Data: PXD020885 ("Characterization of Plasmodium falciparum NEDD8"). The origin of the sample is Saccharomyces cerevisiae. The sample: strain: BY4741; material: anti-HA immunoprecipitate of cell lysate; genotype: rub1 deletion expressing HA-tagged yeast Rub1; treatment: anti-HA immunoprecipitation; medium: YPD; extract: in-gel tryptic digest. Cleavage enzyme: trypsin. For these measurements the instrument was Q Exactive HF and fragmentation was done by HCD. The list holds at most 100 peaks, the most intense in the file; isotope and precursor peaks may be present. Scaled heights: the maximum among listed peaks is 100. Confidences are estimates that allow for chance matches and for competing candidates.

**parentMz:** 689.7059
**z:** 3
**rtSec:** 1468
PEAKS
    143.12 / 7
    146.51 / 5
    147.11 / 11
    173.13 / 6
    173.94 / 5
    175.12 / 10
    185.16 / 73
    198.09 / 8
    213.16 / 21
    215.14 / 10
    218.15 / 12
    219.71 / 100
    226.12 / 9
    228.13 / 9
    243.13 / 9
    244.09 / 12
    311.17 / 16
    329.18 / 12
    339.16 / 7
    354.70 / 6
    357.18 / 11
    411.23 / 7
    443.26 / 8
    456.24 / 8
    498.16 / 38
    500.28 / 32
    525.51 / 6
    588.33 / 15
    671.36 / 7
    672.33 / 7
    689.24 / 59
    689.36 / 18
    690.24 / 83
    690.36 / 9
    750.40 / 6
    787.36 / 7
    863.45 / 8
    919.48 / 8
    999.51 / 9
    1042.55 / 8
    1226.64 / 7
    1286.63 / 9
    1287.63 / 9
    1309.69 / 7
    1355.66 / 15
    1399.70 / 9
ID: VLEGGIVIEDRTIGDGPQAK
Reliability: 0.99
PTMs: none | Molecular formula: C89H151N25O31 | Calculated mass: 2066.1008 Da | Mass error: -2.4 ppm | Protein match: Peptidyl-prolyl cis-trans isomerase (FPR3, P38911) | Protein positions: 303-322 | Neutral mass: 2066.096 Da | Stretches of unproven order: V1-L2, I6-V7, E9-D10, R11-I13, G14-D15, P17-Q18
Matched peaks: 147.11 -> y1; 185.16 -> a2; 213.16 -> b2; 218.15 -> y2; 228.13 -> internal GGI; 244.09 -> internal EGG; 329.18 -> y3-NH3; 357.18 -> internal LEGG; 443.26 -> y4; 456.24 -> b5; 500.28 -> y5; 672.33 -> y7; 863.45 -> y17^2; 919.48 -> y18-NH3^2; 1042.55 -> y10; 1286.63 -> y12; 1287.63 -> y12 iso1; 1399.70 -> y13